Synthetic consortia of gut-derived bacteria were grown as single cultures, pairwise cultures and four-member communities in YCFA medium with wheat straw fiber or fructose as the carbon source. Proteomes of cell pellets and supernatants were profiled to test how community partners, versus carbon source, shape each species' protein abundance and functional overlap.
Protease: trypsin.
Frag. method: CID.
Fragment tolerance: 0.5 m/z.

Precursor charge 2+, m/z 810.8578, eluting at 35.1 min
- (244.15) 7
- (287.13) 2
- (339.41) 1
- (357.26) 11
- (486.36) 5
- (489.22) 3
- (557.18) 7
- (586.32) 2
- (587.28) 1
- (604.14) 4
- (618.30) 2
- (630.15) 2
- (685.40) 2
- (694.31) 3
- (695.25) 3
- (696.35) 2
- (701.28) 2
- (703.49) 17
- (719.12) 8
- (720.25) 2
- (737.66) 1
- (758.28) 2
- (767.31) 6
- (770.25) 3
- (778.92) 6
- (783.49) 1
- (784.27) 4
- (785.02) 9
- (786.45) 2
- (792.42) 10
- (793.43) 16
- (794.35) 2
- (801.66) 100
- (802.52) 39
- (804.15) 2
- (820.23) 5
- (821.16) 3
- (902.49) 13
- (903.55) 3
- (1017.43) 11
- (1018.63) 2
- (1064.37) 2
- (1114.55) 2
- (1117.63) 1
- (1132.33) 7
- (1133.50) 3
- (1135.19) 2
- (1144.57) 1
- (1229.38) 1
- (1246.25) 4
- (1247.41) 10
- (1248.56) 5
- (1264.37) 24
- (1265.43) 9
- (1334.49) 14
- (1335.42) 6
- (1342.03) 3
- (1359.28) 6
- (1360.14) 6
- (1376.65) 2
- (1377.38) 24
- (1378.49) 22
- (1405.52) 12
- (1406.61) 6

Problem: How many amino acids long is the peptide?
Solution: 15 residues long.

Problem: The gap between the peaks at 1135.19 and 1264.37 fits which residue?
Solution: They sit 129.18 apart, and that matches glutamate (E) (residue mass 129.04).

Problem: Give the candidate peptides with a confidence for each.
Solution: SQASDDDTPM[+15.9949]AELPK
P(correct): 99%

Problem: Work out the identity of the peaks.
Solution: {"y2": 244.15, "b3": 287.13, "y3": 357.26, "y4": 486.36, "b5": 489.22, "y5": 557.18, "b6": 604.14, "b7-H2O": 701.28, "y13++": 703.49, "b7": 719.12, "b7 M+1": 720.25, "y14++": 767.31, "y7-NH3": 784.27, "precursor-H2O++": 801.66, "b8": 820.23, "b8 M+1": 821.16, "y8": 902.49, "y8 M+1": 903.55, "y9": 1017.43, "b10": 1064.37, "y10": 1132.33, "y10 M+1": 1133.50, "b11": 1135.19, "b12-H2O": 1246.25, "y11": 1247.41, "y11 M+1": 1248.56, "b12": 1264.37, "b12 M+1": 1265.43, "y12": 1334.49, "y12 M+1": 1335.42, "b13": 1377.38, "b13 M+1": 1378.49, "y13": 1405.52, "y13 M+1": 1406.61}